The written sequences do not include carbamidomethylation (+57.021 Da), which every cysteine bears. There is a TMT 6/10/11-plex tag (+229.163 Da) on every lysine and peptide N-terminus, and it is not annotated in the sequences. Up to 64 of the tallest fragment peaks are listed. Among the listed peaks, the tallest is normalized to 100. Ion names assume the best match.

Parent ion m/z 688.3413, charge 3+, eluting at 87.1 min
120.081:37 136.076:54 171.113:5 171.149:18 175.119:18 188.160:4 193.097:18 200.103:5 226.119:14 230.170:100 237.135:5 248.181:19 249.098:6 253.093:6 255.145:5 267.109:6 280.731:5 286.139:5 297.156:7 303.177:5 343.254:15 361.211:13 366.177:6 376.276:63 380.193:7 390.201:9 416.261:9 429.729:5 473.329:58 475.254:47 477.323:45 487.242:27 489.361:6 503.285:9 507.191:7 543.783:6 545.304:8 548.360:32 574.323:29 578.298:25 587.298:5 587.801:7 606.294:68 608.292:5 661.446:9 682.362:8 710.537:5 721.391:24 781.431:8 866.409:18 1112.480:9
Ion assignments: 136.076 is imm. Y; 175.119 is y1; 230.170 is tag ion; 286.139 is int DAV; 303.177 is y2; 361.211 is b1; 366.177 is int VHE; 380.193 is int HEI; 416.261 is y3; 475.254 is b2; 507.191 is int PYMD; 545.304 is y4; 578.298 is a3; 606.294 is b3; 682.362 is y5; 781.431 is y6; 866.409 is b5; 1112.480 is b7
Proposed sequence: MNMPYMDAVVHEIQR (very strong, 99%)
Modifications: only the fixed ones
Molecular formula: C86[13C]4H144N23[15N]O25S3
Theoretical neutral mass: 2062.0001 Da
Precursor mass error: +0.9 ppm
Observed mass: 2062.002 Da
Order not shown by the fragments: P4-Y5, M6-D7, A8-V9

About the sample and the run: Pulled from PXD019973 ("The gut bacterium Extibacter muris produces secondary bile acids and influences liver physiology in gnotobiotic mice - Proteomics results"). The material is from Mus musculus. Sample conditions: material: liver. Peptides were produced with trypsin as the protease. The peptides were measured on Q Exactive HF.